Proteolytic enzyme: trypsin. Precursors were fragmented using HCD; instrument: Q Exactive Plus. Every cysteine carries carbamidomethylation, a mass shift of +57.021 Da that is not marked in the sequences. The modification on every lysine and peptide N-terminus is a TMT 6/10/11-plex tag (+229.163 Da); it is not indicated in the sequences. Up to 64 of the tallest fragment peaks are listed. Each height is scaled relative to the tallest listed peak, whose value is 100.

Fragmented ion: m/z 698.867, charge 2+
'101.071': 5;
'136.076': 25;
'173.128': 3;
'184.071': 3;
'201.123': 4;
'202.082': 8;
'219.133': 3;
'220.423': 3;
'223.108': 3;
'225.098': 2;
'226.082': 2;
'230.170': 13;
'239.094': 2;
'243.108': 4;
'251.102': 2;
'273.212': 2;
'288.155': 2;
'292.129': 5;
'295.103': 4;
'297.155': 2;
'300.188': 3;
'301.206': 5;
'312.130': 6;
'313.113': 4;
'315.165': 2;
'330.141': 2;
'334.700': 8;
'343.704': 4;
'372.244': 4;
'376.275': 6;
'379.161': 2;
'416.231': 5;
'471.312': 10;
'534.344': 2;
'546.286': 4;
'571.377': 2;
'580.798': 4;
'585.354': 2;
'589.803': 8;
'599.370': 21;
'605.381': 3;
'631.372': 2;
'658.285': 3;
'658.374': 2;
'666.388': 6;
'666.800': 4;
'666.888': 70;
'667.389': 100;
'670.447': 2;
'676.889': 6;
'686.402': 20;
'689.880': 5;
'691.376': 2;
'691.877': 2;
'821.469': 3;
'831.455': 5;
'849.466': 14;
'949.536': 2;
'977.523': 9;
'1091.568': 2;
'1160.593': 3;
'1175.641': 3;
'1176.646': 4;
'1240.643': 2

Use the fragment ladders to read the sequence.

The precursor ion (m/z 698.867, charge 2+) has a neutral mass of 1395.719 Da.

b series, reading in from the N-terminus, initial value a proton (1.007):
b1 301.206: +300.199 = A with the terminal +229.16
b2 372.244: +71.038 = A
b3 471.312: +99.068 = V
b4 599.370: +128.058 = Q
b5 686.402: +87.032 = S
b6 849.466: +163.064 = Y
b7 977.523: +128.057 = Q
b8 1091.568: +114.045 = N
Last b ion to whole peptide (MH+, less water): 287.15 = maybe M + R; order not shown

These singly charged ions give only part of the sequence: AAVQSYQN[287.15 Da].

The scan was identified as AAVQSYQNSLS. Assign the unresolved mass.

287.15 Da is SLS, whose residues add up to 287.148.
Peptide mass: 1395.720 Da (calculated).

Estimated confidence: 0.99
Peaks accounted for: immonium Y (136.076); b4 (599.370); b5 (686.402); b6 (849.466); cleaved tag (230.170); b3 (471.312); b7 (977.523); int QNS-H2O (312.130); b1 (301.206); b6-H2O (831.455); immonium Q (101.071); b2 (372.244); y2-H2O (201.123); y2 (219.133); a6 (821.469); b9-H2O (1160.593); a1 (273.212); b8 (1091.568); int QSY (379.161); int QNS (330.141); int VQS (315.165); a4 (571.377); int VQS-H2O (297.155); y3-H2O (288.155)